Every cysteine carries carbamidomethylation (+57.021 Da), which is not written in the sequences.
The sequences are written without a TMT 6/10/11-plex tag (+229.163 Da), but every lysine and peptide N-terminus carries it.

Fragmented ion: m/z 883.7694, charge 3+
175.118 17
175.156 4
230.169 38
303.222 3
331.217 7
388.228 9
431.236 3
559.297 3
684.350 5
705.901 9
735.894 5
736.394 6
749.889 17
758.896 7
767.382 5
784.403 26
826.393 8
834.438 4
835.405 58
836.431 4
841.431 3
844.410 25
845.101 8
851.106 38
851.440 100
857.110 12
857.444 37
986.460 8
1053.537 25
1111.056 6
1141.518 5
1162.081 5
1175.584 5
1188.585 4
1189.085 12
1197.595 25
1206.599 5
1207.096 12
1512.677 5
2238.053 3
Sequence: TGGGGGGGGGGGGGS[Phospho]KPATPQQQQR
Est. probability: 90%
PTMs: phosphorylation on S15; Monoisotopic mass: 2648.2822 Da; Precursor error: +1.6 ppm; Matched intensity: 60%; Cleavages seen: 8 of 24; Source protein: Uncharacterized protein (CHLRE_15g639100v5, A0A2K3CWR1); Residues: 166-190
Labelled peaks: 175.118 -> y1, 230.169 -> tag ion, 303.222 -> a1, 331.217 -> b1, 431.236 -> y3, 559.297 -> b5, 705.901 -> y10^2, 749.889 -> b16-H3PO4^2, 767.382 -> y6-NH3, 784.403 -> y6, 826.393 -> b10-H2O, 844.410 -> b10, 851.106 -> parent-H3PO4^3, 851.440 -> parent-H3PO4^3 M+1, 1053.537 -> y9, 1111.056 -> y24-H3PO4^2, 1141.518 -> b15-H3PO4, 1189.085 -> b24-H3PO4^2

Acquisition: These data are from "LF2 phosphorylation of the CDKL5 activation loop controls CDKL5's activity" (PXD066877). The sample derives from Chlamydomonas reinhardtii. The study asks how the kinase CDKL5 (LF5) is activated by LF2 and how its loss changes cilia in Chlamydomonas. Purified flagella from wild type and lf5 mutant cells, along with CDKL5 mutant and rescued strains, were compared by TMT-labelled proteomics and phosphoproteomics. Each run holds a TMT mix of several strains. The sample: method: TMT 6-plex, Q Exactive Plus. Digestion protease: trypsin. Fragmentation by HCD.